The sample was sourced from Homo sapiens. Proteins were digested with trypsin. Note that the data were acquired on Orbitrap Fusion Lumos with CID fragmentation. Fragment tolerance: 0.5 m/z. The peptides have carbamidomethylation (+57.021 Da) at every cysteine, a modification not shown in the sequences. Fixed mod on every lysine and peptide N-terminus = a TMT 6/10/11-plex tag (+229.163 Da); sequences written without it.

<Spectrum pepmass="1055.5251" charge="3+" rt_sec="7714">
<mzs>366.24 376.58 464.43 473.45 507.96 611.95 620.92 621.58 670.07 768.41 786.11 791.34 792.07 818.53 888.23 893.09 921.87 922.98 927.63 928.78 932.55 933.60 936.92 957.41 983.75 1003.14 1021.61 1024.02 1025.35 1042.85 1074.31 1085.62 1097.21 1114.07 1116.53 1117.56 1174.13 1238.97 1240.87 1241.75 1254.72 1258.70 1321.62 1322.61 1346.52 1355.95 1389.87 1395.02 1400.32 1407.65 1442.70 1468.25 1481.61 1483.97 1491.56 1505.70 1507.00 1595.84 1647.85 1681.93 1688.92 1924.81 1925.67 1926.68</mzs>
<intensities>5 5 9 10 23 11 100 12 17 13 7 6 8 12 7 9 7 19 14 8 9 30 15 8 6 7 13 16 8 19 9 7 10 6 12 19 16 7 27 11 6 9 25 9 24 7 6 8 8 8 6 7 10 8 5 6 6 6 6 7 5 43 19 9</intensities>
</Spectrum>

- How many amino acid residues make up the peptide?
  Residue count: 20.

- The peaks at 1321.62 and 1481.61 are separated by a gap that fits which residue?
  Gap of 159.99 observed, consistent with residue mass 160.03 for cysteine (C) with carbamidomethylation.

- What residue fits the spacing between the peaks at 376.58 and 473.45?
  The gap equals 96.87 and corresponds to proline (P), which has a residue mass of 97.05.

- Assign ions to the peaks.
  376.58 y1 +K | 473.45 y2 +P | 927.63 y4 +PK | 464.43 y4++ | 507.96 y5++ +S | 1240.87 y7 +PE | 620.92 y7++ | 1355.95 y8 +D | 1483.97 y9 +Q | 786.11 y10++ +S | 922.98 y12++ +CL | 1024.02 y14++ +SD | 1116.53 y15++ +W | 1174.13 y16++ +D | 1238.97 y17++ +E | 888.23 y18+++ +W | 818.53 b4 | 933.60 b5 +D | 1321.62 b8 +WSD | 1481.61 b9 +C | 1681.93 b11 +LS | 1924.81 b13 +QD | 1346.52 b18++ | 1395.02 b19++ +P | 928.78 y4 M+1 | 1241.75 y7 M+1 | 1322.61 b8 M+1 | 1925.67 b13 M+1

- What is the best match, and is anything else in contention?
  WSWEDWSDCLSQDPESPKPK [very strong]

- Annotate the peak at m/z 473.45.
  Peak at m/z 473.45, assigned y2: the last 2 residues (PK), charge 1+.

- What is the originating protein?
  Nuclear cap-binding protein subunit 1 (NCBP1, Q09161), residues 428 to 447.

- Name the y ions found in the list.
  y1, y2, y4, y5, y7, y8, y9, y10, y12, y14, y15, y16, y17 and y18.